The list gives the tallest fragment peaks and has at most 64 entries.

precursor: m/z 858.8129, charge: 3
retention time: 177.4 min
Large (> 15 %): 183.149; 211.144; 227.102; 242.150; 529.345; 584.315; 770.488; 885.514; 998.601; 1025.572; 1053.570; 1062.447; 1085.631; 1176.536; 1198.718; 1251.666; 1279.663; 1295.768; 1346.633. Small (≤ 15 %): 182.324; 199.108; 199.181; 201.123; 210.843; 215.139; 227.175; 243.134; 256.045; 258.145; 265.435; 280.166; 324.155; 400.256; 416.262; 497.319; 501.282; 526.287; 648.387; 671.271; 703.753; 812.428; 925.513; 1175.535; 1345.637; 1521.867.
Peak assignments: 416.262 is y3 +LQR | 529.345 is y4 +L | 770.488 is y6 +QL | 885.514 is y7 +D | 998.601 is y8 +L | 1085.631 is y9 +S | 1198.718 is y10 +L | 1295.768 is y11 +P | 648.387 is y11^2 | 1521.867 is y13 +PE | 242.150 is b3 +GAL | 925.513 is b9 | 1053.570 is b10 +Q | 1279.663 is b12 +PE | 1025.572 is a10 | 1251.666 is a12 | 183.149 is internal-PL-CO | 199.108 is internal-PE-CO | 199.181 is internal-LL-CO | 201.123 is internal-LS | 211.144 is internal-PL | 227.102 is internal-PE | 227.175 is internal-LL | 324.155 is internal-PEP | 526.287 is internal-PLSLD
Peptide call: GALLDLRDAQPEPLSLDQLLLQR - almost certain, 99%
Explained intensity: 74%
From protein: Cyclase family protein (CT2269, Q8KA98)
Protein positions: 76-98
Measured neutral mass: 2573.417 Da

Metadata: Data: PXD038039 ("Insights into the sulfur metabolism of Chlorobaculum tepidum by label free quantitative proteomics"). The sample analysed here came from Chlorobaculum tepidum TLS. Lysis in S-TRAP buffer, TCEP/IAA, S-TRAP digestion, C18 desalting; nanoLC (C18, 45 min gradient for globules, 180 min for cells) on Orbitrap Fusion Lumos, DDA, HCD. Digestion enzyme: trypsin. Fragment ions were generated by HCD.